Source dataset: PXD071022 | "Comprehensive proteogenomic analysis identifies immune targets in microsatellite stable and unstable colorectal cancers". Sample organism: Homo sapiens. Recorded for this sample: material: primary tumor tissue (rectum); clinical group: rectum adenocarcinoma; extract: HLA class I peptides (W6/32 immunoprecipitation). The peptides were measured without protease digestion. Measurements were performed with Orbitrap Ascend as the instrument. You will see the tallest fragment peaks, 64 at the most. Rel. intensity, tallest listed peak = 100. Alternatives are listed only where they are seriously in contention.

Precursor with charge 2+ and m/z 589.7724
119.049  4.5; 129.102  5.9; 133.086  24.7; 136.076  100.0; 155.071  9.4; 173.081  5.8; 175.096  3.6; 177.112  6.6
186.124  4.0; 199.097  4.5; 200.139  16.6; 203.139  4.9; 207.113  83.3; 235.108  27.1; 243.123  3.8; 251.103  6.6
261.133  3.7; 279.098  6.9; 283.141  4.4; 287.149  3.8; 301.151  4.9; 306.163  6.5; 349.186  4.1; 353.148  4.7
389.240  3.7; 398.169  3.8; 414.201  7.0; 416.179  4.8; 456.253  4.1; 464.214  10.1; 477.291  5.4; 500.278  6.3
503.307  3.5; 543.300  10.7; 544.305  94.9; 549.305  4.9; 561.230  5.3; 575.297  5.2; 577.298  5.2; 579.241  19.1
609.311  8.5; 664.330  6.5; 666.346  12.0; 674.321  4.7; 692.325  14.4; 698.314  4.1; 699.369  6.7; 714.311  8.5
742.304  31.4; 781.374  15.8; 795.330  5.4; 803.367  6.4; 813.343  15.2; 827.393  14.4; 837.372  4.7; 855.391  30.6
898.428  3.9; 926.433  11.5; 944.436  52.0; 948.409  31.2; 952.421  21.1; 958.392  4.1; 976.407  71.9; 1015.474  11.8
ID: YAYDGKDYIA
Confidence in the match: fair, 70%
Not ruled out: YAYDGKDYLA, speculative, 30%
I/L variants: identical fragment masses.
Peak labels under the best match: 203.139 is y2+ | 666.346 is y6+ | 781.374 is y7+ | 944.436 is y8+ | 1015.474 is y9+ | 235.108 is b2+ | 398.169 is b3+ | 698.314 is b6+ | 813.343 is b7+ | 976.407 is b8+ | 926.433 is y8-H2O+ | 464.214 is y8-NH3++ | 795.330 is b7-H2O+ | 958.392 is b8-H2O+ | 207.113 is a2+ | 948.409 is a8+ | 186.124 is internal-GK | 251.103 is internal-YD-CO | 279.098 is internal-YD | 301.151 is internal-DGK | 416.179 is internal-DGKD | 136.076 is imm(Y)